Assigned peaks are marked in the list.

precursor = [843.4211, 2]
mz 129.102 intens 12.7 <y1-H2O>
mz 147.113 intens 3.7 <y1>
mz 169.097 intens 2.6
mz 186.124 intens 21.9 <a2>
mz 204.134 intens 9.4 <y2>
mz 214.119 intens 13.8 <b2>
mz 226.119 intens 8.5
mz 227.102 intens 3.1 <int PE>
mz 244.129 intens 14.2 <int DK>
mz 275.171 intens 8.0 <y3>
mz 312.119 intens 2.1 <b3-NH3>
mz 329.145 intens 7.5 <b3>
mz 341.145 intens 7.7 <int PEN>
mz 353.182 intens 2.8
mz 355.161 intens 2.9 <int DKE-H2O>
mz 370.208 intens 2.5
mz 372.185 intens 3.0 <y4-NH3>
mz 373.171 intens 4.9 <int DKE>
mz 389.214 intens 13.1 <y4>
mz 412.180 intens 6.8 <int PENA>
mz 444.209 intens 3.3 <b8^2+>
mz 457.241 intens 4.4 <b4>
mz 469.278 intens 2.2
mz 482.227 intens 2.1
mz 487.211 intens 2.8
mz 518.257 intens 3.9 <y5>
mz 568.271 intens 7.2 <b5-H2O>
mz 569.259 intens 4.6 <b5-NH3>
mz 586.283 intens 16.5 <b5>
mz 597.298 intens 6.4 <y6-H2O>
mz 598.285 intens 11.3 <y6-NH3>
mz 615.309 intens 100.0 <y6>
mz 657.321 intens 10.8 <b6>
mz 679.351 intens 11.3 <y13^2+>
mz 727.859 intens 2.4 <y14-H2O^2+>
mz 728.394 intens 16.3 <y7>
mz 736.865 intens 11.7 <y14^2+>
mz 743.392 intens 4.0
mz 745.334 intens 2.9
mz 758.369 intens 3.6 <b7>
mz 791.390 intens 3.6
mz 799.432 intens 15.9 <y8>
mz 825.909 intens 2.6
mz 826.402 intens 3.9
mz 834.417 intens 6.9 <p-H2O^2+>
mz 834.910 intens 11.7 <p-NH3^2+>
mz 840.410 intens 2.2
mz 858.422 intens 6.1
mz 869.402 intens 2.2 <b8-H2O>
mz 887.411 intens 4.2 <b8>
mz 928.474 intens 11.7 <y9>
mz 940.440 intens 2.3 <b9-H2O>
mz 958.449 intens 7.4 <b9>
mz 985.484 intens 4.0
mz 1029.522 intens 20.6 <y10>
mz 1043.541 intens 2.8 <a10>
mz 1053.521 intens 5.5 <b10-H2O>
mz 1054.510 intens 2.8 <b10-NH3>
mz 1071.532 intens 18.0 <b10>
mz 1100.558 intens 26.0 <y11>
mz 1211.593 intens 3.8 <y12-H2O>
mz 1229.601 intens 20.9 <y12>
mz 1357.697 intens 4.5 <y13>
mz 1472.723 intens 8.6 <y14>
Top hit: NVDKEATEALPENAGK [0.99]
PTMs: none; Chemical formula: C70H116N20O28; Precursor error: +0.5 ppm; Matched intensity: 91%; Bond coverage: 14 of 15; Source protein: Uncharacterized protein (PBR_0434, D8DUF4); Neutral mass: 1684.828 Da; Stretches of unproven order: N1-V2

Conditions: Taxonomy: Segatella baroniae B14. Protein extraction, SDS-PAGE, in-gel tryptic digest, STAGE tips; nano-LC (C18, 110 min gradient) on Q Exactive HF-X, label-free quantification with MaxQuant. Experimental condition: strain: B14; material: cells; medium: M2-B. Protease used: trypsin. Note that fragmentation was by HCD.